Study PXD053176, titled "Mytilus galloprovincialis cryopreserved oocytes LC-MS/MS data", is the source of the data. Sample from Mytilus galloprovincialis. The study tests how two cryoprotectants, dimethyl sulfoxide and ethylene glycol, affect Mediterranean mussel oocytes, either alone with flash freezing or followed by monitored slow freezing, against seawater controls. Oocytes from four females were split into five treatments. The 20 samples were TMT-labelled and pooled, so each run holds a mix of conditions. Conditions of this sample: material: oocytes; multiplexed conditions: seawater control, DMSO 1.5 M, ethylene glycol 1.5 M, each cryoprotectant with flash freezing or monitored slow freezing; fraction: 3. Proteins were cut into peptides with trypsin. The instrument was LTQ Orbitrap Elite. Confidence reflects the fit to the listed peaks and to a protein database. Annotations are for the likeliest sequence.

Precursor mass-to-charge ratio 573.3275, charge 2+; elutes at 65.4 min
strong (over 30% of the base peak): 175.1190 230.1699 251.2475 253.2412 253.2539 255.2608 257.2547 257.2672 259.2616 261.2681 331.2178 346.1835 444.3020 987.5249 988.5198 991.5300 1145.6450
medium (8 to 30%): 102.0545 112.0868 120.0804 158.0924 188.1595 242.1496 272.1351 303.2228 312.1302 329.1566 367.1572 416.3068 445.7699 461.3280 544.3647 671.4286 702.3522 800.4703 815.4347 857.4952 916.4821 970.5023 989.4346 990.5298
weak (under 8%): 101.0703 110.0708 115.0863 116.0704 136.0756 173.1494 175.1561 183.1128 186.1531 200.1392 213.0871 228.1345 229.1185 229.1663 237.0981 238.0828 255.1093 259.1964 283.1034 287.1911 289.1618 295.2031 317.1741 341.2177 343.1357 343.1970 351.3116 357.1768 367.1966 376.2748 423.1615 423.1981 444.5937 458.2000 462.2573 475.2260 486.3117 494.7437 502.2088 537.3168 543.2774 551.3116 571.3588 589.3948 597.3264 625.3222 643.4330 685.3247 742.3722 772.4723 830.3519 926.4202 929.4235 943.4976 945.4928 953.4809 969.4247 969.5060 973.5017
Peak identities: y1 at 175.1190, y2 at 289.1618, y3 at 346.1835, y4 at 475.2260, y6 at 702.3522, y7 at 815.4347, b1 at 331.2178, b2 at 444.3020, b4 at 671.4286, b5 at 800.4703, b6 at 857.4952, y1-NH3 at 158.0924, y2-NH3 at 272.1351, y3-NH3 at 329.1566, y4-NH3 at 458.2000, y6-NH3 at 685.3247, a1 at 303.2228, a2 at 416.3068, a3 at 544.3647, a4 at 643.4330, a5 at 772.4723, parent at 1145.6450, int(LQV) at 341.2177, int(QVE) at 357.1768, immonium Q at 101.0703, immonium E at 102.0545, immonium R-NH3 at 112.0868, intact tag at 230.1699
Candidate sequences:
  (+229.16)-TLQVEGNR [confident, 99%]
Elemental formula: C45[13C]4H85N14[15N]O16
Error: +0.1 ppm
From protein: small monomeric GTPase (MGAL_10B040041, A0A8B6C036)
Protein positions: 49-56
Neutral mass: 1144.640 Da